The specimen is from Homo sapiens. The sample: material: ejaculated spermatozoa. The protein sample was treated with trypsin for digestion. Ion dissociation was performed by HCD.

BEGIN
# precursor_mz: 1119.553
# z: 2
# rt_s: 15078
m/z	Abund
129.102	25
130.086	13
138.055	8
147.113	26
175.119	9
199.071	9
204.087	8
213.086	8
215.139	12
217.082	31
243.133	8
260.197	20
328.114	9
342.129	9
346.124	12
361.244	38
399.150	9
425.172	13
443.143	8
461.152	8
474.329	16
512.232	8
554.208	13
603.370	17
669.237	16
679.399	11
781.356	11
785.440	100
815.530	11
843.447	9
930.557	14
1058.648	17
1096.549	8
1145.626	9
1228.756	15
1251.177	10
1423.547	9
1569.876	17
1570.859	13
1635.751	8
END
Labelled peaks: 147.11 = y1, 260.20 = y2, 361.24 = y3, 474.33 = y4, 603.37 = y5, 815.53 = y7, 930.56 = y8, 1058.65 = y9, 1228.76 = y11, 679.40 = y12++, 1569.88 = y14, 785.44 = y14++, 425.17 = b4, 554.21 = b5, 669.24 = b6, 1635.75 = b15, 129.10 = y1-H2O, 130.09 = y1-NH3, 199.07 = SE-H2O internal, 213.09 = DP internal, 215.14 = IT internal, 217.08 = SE internal, 243.13 = EI internal, 328.11 = DPD internal, 342.13 = EDP internal, 346.12 = SEE internal, 399.15 = PDEG internal, 461.15 = SEED internal, 512.23 = PDEGI internal
Likeliest peptide: (-17.03)-QPSEEDPDEGIKDLVEITLK
Conf.: 0.99
Mods: cyclisation to pyroglutamate on the N-terminus; Formula: C97H156N22O38; Share of listed intensity explained: 83%; Organism: Homo sapiens; Observed mass: 2237.091 Da; Stretches of unproven order: Q1-E4, P7-D8, G10-I11, L14-V15